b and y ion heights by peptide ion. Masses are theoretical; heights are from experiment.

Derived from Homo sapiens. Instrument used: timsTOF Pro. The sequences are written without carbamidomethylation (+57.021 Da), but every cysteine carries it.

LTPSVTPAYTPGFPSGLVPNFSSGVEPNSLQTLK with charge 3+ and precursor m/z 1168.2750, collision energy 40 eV
489.303 988 "y4", 599.340 923 "b6", 767.430 662 "b8", 859.441 749 "y16^2+", 900.515 239 "y8", 908.976 380 "y17^2+", 930.493 673 "b9", 965.518 999 "y18^2+",
1029.557 293 "y9", 1031.541 749 "b10", 1086.071 749 "y21^2+", 1236.642 619 "y24^2+", 1332.683 934 "b13"

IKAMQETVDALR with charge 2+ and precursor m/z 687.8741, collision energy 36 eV
242.186 999 "b2", 474.267 78 "y4", 674.383 804 "y6", 803.426 437 "y7", 1062.525 500 "y9", 1133.562 375 "y10"

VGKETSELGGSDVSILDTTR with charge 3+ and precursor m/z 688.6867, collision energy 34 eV
414.235 770 "b4", 492.241 932 "y4", 605.325 770 "y5", 718.409 729 "y6", 805.441 567 "y7", 904.510 621 "y8", 1160.543 999 "b12"

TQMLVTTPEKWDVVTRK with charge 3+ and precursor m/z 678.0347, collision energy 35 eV
230.114 999 "b2", 474.238 599 "b4", 580.825 814 "y9^2+", 602.398 481 "y5", 629.351 807 "y10^2+", 679.875 511 "y11^2+", 717.425 592 "y6", 730.399 666 "y12^2+",
775.402 444 "b7", 779.933 666 "y13^2+", 836.475 570 "y14^2+", 901.995 666 "y15^2+", 903.505 466 "y7", 1031.600 229 "y8", 1257.695 348 "y10", 1358.743 599 "y11"

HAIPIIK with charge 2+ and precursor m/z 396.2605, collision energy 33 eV
209.103 299 "b2", 322.187 999 "b3", 419.240 451 "b4", 470.334 390 "y4", 532.324 779 "b5"

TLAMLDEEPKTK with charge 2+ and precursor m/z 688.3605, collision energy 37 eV
215.139 749 "b2", 286.176 494 "b3", 376.255 449 "y3", 417.217 556 "b4", 473.308 465 "y4", 731.393 204 "y6", 846.420 999 "y7", 959.504 312 "y8",
1090.545 380 "y9", 1161.582 346 "y10"

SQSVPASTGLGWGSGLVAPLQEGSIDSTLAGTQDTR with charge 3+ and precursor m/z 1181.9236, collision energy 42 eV
276.167 396 "y2", 402.198 348 "b4", 519.252 261 "y4", 570.288 364 "b6", 620.300 375 "y5", 677.321 440 "y6", 748.358 369 "y7", 839.898 326 "y16^2+",
861.442 472 "y8", 896.440 413 "y17^2+", 928.473 49 "b10", 944.966 510 "y18^2+", 962.490 353 "y9", 980.485 999 "y19^2+", 985.495 429 "b11", 1049.522 652 "y10",
1115.072 461 "y22^2+", 1158.588 429 "y23^2+", 1164.549 250 "y11", 1171.574 358 "b12", 1228.596 228 "b13", 1315.628 358 "b14", 1485.733 375 "b16", 1571.786 239 "y32^2+",
1584.802 163 "b17", 1655.839 114 "b18"